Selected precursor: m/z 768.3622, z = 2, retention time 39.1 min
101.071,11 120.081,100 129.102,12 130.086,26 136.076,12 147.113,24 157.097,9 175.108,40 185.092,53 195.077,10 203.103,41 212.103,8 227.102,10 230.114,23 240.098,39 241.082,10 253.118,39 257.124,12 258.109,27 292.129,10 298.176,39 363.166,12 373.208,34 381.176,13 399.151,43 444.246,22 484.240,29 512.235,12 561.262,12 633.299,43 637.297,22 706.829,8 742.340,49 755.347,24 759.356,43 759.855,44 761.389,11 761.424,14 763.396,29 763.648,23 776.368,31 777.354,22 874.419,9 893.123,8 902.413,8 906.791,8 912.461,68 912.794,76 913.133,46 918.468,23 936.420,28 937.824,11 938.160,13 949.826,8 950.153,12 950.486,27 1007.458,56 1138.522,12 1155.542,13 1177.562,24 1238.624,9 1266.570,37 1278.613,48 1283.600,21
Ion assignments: {"y2": 253.118, "y3": 381.176, "y6": 742.340, "y8": 936.420, "y9": 1007.458, "y11": 1177.562, "y12": 1278.613, "b2": 258.109, "b11": 1155.542, "b12": 1283.600, "y3-H2O": 363.166, "b2-H2O": 240.098, "b2-NH3": 241.082, "b4-NH3": 399.151, "b5-NH3": 512.235, "b8-H2O": 776.368, "b8-NH3": 777.354, "b11-NH3": 1138.522, "b12-NH3": 1266.570, "b12-H2O^2+": 633.299, "b13-H2O^2+": 706.829, "a1": 101.071, "a2": 230.114, "precursor-H2O^2+": 759.356, "int YQ": 292.129, "int PTYQF": 637.297, "imm(F)": 120.081, "imm(Y)": 136.076, "precursor-H2O^2+ isotope": 759.855}
Candidates:
- QETGIAGHPTYQFS | 99%
Molecular formula: C68H98N18O23 | Protein: Dual specificity tyrosine-phosphorylation-regulated kinase 1A (DYRK1A, Q13627) | Position in protein: 710-723 | Taxon: Homo sapiens | Observed mass: 1534.710 Da | Order not fixed by the main ion series: Q1-E2, G4-I5, G7-H8, P9-Y11, F13-S14

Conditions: The sample derives from Homo sapiens. Conditions of this sample: strain: U2OS; material: cells; extract: SUMO-modified peptides enriched; method: Q Exactive HF, fractionated; fraction: fraction 2. Acquired with HCD fragmentation.